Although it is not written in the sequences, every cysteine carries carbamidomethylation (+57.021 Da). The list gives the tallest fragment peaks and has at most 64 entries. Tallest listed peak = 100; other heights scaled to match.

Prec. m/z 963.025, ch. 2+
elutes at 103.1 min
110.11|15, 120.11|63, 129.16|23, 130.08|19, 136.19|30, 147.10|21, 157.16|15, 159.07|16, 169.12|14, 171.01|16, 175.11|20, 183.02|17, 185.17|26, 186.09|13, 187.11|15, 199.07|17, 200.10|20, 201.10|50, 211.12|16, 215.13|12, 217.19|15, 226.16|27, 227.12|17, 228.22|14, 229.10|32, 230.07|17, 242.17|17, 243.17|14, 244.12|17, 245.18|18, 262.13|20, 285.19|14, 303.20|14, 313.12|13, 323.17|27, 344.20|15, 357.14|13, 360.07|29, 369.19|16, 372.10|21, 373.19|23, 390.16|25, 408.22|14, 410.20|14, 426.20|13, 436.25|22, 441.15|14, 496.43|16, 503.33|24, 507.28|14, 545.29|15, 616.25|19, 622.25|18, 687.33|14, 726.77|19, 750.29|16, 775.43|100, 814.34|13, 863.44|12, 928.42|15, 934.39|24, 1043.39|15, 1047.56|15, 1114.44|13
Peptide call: DLFPPQIADQLALLQDK
Confidence: near certain
Formula: C88H141N21O27
Theoretical neutral mass: 1924.0306 Da
Backbone bonds with an ion: 9 of 16
Order not shown by the fragments: D1-L2, P4-D9, Q10-L11
Peak annotations:
y1 147.10
y2 262.13
y3 390.16
y4 503.33
y5 616.25
y6 687.33
y8 928.42
y14 2+ 775.43
b2 229.10
y1-H2O 129.16
y2-H2O 244.12
y3-NH3 373.19
b2-H2O 211.12
a2 201.10
imm F 120.11

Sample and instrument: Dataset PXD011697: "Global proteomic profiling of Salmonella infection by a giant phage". Organism(s): Salmonella phage SPN3US. Conditions of this sample: material: cells; medium: M9CA medium with glucose. The proteins had been digested by trypsin. Measured on Orbitrap Fusion Lumos. Fragment m/z values are accurate only to about 0.5.